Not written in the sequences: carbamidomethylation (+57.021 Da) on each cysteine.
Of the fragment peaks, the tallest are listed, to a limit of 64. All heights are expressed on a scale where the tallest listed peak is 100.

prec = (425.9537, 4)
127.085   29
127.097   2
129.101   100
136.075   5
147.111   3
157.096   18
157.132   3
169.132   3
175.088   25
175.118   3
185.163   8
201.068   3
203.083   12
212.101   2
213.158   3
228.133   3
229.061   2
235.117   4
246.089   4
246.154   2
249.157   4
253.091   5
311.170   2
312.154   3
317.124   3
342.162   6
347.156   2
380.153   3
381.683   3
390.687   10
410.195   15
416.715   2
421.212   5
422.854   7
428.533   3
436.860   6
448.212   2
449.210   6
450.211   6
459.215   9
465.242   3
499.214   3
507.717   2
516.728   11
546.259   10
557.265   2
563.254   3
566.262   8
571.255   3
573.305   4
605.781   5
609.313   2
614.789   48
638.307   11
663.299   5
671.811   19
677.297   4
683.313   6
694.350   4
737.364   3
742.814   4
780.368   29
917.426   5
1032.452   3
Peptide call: GVAMNPVDHPHGGGE(me)GR
Confidence: 0.60
Other candidates: GVAMNPVDHPHGGGEGR(me), probability 0.10; anything else, probability 0.30
Identified fragments, taking the likeliest candidate: 129.101 is a2+, 157.096 is b2+, 175.088 is AM-CO internal, 175.118 is y1+, 203.083 is AM internal, 212.101 is NP internal, 228.133 is b3+, 235.117 is HP internal, 246.089 is MN internal, 253.091 is DH internal, 311.170 is NPV internal, 312.154 is PVD internal, 317.124 is AMN internal, 342.162 is y7++, 381.683 is y8-H2O++, 390.687 is y8++, 410.195 is y12+++, 448.212 is y13+++, 449.210 is PVDH internal, 450.211 is y9-H2O++, 459.215 is y9++, 516.728 is y10++, 546.259 is y6+, 566.262 is y11++, 605.781 is y12-H2O++, 614.789 is y12++, 663.299 is y13-NH3++, 671.811 is y13++, 683.313 is y7+, 780.368 is y8+, 917.426 is y9+, 1032.452 is y10+

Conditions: The enzyme used for digestion was trypsin. Note that the data were acquired on Orbitrap Exploris 480 with HCD fragmentation.